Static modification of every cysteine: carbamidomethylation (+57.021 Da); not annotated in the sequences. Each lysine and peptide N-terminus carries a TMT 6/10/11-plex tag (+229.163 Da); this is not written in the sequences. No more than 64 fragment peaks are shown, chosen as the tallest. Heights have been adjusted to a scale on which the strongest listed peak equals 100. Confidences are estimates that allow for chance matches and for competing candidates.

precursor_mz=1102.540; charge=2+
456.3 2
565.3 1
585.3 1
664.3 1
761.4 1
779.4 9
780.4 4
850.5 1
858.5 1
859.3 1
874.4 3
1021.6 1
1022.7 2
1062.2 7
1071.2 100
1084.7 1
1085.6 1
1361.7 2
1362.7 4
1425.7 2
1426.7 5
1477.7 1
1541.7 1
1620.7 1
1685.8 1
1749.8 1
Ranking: {"TSFVDASM(ox)VYGSEEPLAR": "fairly confident"}
Molecular formula: C93[13C]4H151N22[15N]O33S
Theoretical neutral mass: 2203.0670 Da
Bond coverage: 6 of 17
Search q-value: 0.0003
Order taken from the database: T1-F3, V4-D5, S7-Y10, G11-E13, P15-R18
Fragment matches: 779.4 -> b5, 780.4 -> b5 M+1, 456.3 -> y4, 1425.7 -> y13, 565.3 -> b3, 858.5 -> y8, 585.3 -> y5, 761.4 -> b5-18, 850.5 -> b6

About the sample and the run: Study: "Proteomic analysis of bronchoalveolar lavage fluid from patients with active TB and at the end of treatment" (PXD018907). Origin (species): Homo sapiens. The sample: material: bronchoalveolar lavage fluid supernatant; mixed groups: active TB pretreatment and end of treatment in one TMT set; extract: albumin and IgG depleted, C18 StageTip fractionated peptides; fraction: fraction 3. Proteins were digested with trypsin. These are CID spectra acquired on Orbitrap Fusion Lumos. Fragment tolerance: 0.5 m/z.